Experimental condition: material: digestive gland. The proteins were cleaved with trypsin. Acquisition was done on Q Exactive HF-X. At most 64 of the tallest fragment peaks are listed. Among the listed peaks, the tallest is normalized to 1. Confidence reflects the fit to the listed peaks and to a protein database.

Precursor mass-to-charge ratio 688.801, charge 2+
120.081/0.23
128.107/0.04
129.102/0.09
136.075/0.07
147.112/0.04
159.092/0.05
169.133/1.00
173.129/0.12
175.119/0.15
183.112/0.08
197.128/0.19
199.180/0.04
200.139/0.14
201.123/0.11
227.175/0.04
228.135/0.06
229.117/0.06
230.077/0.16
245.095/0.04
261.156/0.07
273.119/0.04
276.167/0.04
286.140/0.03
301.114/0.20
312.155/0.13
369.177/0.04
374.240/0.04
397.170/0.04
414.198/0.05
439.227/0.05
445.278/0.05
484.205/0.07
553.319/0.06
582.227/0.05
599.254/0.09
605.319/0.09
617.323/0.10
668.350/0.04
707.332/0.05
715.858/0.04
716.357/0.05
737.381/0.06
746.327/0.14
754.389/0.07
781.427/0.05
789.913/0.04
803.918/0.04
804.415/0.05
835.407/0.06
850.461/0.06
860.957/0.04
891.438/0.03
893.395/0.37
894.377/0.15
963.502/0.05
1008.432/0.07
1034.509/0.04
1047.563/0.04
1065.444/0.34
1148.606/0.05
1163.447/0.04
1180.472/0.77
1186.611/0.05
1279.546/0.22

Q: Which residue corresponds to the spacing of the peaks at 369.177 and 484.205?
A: The match is aspartate (D): gap 115.028, residue mass 115.027.

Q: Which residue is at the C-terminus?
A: Arginine, symbol R.

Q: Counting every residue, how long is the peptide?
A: 11 residues in total.

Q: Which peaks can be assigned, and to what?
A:
| m/z | ion |
|---|---|
| 120.081 | Imm-F |
| 136.075 | Imm-Y |
| 169.133 | a2+ |
| 175.119 | y1+ |
| 197.128 | b2+ |
| 276.167 | y2+ |
| 312.155 | b3+ |
| 369.177 | b4+ |
| 439.227 | y3+ |
| 484.205 | b5+ |
| 582.227 | y4-NH3+ |
| 599.254 | y4+ |
| 746.327 | y5+ |
| 893.395 | y6+ |
| 1008.432 | y7+ |
| 1065.444 | y8+ |
| 1163.447 | y9-NH3+ |
| 1180.472 | y9+ |
| 1279.546 | y10+ |

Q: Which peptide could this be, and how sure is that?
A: PVDGDFFC(+57.02)YTR
Confidence in the match: high, 99%

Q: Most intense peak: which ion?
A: m/z 169.133, ion a2+, the first 2 residues (PV), charge 1+, minus CO.

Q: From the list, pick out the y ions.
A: y1, y2, y3, y4, y5, y6, y7, y8, y9 and y10.

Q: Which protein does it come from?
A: Omega-crystallin (DPMN_143512, A0A9D4GGH5, Dreissena polymorpha), residues 141 to 151.